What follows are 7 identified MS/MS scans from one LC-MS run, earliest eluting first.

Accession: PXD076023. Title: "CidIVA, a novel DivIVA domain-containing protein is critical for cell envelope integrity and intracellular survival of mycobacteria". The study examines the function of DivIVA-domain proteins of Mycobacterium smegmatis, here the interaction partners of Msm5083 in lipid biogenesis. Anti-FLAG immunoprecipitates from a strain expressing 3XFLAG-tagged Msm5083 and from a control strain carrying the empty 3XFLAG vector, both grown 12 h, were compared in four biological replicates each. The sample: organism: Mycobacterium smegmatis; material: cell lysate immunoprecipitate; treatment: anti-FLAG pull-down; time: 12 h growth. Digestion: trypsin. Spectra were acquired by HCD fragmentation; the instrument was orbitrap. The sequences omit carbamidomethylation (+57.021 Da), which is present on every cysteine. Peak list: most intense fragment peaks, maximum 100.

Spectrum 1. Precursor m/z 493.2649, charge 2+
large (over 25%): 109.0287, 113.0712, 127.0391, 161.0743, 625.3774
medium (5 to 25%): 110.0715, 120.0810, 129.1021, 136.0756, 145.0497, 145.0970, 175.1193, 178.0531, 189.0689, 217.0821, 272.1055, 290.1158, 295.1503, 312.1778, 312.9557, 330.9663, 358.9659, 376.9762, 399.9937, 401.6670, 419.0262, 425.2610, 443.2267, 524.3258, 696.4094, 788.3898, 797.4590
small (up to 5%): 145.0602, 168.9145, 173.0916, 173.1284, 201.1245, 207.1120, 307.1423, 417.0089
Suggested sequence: GMTATVIHR (very high)
Assignments:
m/z 110.0715: imm(H)
m/z 161.0743: a2
m/z 175.1193: y1
m/z 189.0689: b2
m/z 272.1055: b3-H2O
m/z 290.1158: b3
m/z 295.1503: y2-NH3
m/z 312.1778: y2
m/z 425.2610: y3
m/z 524.3258: y4
m/z 625.3774: y5
m/z 696.4094: y6
m/z 797.4590: y7

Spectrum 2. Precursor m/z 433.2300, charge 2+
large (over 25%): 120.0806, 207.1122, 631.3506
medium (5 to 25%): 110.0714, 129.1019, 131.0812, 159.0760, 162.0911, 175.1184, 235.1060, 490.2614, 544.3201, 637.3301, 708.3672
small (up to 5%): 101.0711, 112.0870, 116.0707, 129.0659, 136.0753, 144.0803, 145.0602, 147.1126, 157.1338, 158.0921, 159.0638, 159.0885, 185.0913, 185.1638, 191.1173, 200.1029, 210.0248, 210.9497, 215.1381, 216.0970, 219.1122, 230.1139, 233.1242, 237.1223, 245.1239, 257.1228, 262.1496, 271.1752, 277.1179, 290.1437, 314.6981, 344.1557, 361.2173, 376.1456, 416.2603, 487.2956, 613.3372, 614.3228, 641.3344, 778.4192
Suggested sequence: SFSGAQLR (very high)
Assignments:
m/z 101.0711: imm(Q)
m/z 112.0870: imm(R-NH3)
m/z 120.0806: imm(F)
m/z 129.0659: internal GA
m/z 145.0602: internal SG
m/z 158.0921: y1-NH3
m/z 175.1184: y1
m/z 200.1029: internal AQ
m/z 207.1122: a2
m/z 216.0970: internal SGA
m/z 235.1060: b2
m/z 257.1228: internal GAQ
m/z 271.1752: y2-NH3
m/z 344.1557: internal SGAQ
m/z 416.2603: y3
m/z 487.2956: y4
m/z 544.3201: y5
m/z 613.3372: y6-H2O
m/z 614.3228: y6-NH3
m/z 631.3506: y6
m/z 778.4192: y7
Looks chimeric with: SAAFEVSR (2+), giving b2 159.0760, b3 230.1139, y2 262.1496, y3 361.2173, y4 490.2614, y5 637.3301, y6 708.3672

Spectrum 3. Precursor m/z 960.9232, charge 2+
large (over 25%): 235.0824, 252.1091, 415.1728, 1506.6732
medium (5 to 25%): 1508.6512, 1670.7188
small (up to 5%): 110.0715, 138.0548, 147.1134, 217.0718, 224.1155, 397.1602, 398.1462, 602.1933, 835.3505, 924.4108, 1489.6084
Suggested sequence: NHYPQDLECTAQESTK (high)
Assignments:
m/z 110.0715: imm(H)
m/z 147.1134: y1
m/z 224.1155: a2
m/z 235.0824: b2-NH3
m/z 252.1091: b2
m/z 397.1602: b3-H2O
m/z 398.1462: b3-NH3
m/z 415.1728: b3
m/z 924.4108: y8
m/z 1506.6732: y13

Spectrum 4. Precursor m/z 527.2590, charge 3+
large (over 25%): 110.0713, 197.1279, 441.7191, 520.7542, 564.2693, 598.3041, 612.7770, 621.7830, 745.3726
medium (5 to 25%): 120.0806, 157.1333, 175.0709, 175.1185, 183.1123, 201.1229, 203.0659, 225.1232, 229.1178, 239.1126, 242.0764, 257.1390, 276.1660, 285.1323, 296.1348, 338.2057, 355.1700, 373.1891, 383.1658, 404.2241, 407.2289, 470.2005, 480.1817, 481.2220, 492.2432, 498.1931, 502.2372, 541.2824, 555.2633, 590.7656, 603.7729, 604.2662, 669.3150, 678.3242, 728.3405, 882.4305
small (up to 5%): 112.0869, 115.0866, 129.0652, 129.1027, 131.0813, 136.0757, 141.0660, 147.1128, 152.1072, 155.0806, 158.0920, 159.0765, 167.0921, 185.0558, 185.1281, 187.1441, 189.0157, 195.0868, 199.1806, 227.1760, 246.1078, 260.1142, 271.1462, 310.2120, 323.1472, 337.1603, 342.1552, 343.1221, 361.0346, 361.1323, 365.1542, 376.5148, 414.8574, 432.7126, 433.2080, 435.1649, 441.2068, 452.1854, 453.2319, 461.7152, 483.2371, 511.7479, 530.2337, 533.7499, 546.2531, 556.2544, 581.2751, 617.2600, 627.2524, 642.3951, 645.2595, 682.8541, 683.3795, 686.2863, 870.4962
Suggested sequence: (pyro)-QLLDSGTHFGHQTR (very high)
Assignments:
m/z 110.0713: imm(H)
m/z 112.0869: imm(R-NH3)
m/z 120.0806: imm(F)
m/z 131.0813: internal GT-CO
m/z 141.0660: internal GT-H2O
m/z 158.0920: y1-NH3
m/z 159.0765: internal GT
m/z 167.0921: internal GH-CO
m/z 175.0709: internal DS-CO
m/z 175.1185: y1
m/z 185.0558: internal DS-H2O
m/z 195.0868: internal GH
m/z 197.1279: a2
m/z 199.1806: internal LL-CO
m/z 201.1229: internal LD-CO
m/z 203.0659: internal DS
m/z 225.1232: b2
m/z 227.1760: internal LL
m/z 229.1178: internal LD
m/z 239.1126: internal TH
m/z 246.1078: internal SGT
m/z 257.1390: internal HF-CO
m/z 271.1462: y4++
m/z 276.1660: y2
m/z 285.1323: internal HF
m/z 296.1348: internal GTH
m/z 310.2120: a3
m/z 323.1472: internal GHQ
m/z 338.2057: b3
m/z 342.1552: internal HFG
m/z 361.1323: internal DSGT
m/z 373.1891: y6++
m/z 383.1658: internal SGTH
m/z 404.2241: y3
m/z 414.8574: y11+++
m/z 432.7126: y7-H2O++
m/z 433.2080: y7-NH3++
m/z 441.7191: y7++
m/z 453.2319: b4
m/z 483.2371: y8-H2O++
m/z 492.2432: y8++
m/z 511.7479: y9-H2O++
m/z 520.7542: y9++
m/z 541.2824: y4
m/z 555.2633: y10-H2O++
m/z 564.2693: y10++
m/z 581.2751: y5-NH3
m/z 598.3041: y5
m/z 612.7770: y11-H2O++
m/z 621.7830: y11++
m/z 669.3150: y12-H2O++
m/z 678.3242: y12++
m/z 728.3405: y6-NH3
m/z 745.3726: y6
m/z 882.4305: y7

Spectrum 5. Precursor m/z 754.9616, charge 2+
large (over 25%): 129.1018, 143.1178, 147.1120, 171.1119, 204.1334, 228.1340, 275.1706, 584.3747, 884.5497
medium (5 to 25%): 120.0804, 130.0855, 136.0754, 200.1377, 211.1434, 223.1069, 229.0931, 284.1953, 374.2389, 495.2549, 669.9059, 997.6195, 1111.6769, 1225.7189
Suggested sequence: GLLNNITAKPIVAGK (very high)
Assignments:
m/z 129.1018: y1-H2O
m/z 130.0855: y1-NH3
m/z 143.1178: a2
m/z 147.1120: y1
m/z 171.1119: b2
m/z 200.1377: internal AK
m/z 204.1334: y2
m/z 211.1434: internal PI
m/z 228.1340: internal LN
m/z 229.0931: internal NN
m/z 275.1706: y3
m/z 284.1953: b3
m/z 374.2389: y4
m/z 495.2549: b5-NH3
m/z 584.3747: y6
m/z 669.9059: y13++
m/z 884.5497: y9
m/z 1111.6769: y11
m/z 1225.7189: y12

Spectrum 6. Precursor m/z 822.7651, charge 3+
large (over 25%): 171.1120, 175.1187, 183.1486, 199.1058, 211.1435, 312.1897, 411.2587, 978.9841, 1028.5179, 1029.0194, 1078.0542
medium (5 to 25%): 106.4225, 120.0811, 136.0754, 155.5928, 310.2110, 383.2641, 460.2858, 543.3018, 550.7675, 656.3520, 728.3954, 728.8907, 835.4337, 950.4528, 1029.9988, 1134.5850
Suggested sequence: TPIVVGDDVDVVGDLSGRPDTLAR (high)
Assignments:
m/z 171.1120: a2
m/z 175.1187: y1
m/z 183.1486: internal PI-CO
m/z 199.1058: b2
m/z 211.1435: internal PI
m/z 310.2110: internal PIV
m/z 312.1897: b3
m/z 383.2641: a4
m/z 411.2587: b4
m/z 460.2858: y4
m/z 543.3018: y10++
m/z 728.3954: y14++
m/z 728.8907: y14++ isotope
m/z 835.4337: y16++
m/z 978.9841: y19++
m/z 1028.5179: y20++
m/z 1029.0194: y20++ isotope
m/z 1078.0542: y21++
m/z 1134.5850: y22++

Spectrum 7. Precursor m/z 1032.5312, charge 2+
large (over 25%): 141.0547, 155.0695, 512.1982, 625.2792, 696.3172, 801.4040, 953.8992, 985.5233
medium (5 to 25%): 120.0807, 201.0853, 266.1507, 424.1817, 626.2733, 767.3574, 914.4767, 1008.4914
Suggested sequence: (pyro)-QAAEELAAQLAALPQQCLR (high)
Assignments:
m/z 201.0853: internal AE
m/z 512.1982: b5
m/z 625.2792: b6
m/z 696.3172: b7
m/z 767.3574: b8
m/z 801.4040: y6
m/z 914.4767: y7
m/z 985.5233: y8
m/z 1008.4914: b10